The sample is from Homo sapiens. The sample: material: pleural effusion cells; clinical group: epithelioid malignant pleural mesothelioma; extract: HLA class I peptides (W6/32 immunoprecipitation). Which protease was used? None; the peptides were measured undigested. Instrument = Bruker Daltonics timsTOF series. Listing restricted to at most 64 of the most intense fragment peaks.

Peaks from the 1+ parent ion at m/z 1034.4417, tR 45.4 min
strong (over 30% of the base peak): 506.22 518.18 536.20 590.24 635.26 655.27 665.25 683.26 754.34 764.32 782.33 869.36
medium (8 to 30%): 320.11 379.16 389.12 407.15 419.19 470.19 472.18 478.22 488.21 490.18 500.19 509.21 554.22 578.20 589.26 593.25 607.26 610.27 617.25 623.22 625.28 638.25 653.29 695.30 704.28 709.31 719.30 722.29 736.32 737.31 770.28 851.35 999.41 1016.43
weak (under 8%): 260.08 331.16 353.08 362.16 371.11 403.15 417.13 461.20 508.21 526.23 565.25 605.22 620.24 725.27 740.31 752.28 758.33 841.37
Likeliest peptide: FESGDFVSF
Reliability: 95%
Chemical formula: C49H63N9O16
Theoretical neutral mass: 1033.4393 Da
Precursor error: -4.7 ppm
Explained intensity: 52%
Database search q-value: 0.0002
Precursor neutral mass: 1033.434 Da
Stretches of unproven order: F1-E2, S3-D5
Assigned peaks: y7 = 758.33, b5 = 536.20, b6 = 683.26, b7 = 782.33, b8 = 869.36, y6-18 = 653.29, b5-18 = 518.18, b6-18 = 665.25, b7-18 = 764.32, b8-18 = 851.35, a5 = 508.21, a6 = 655.27, a7 = 754.34, a8 = 841.37, p-18 = 1016.43, internal-SGD = 260.08, internal-ESGD = 389.12, internal-SGDF = 407.15, internal-GDFV = 419.19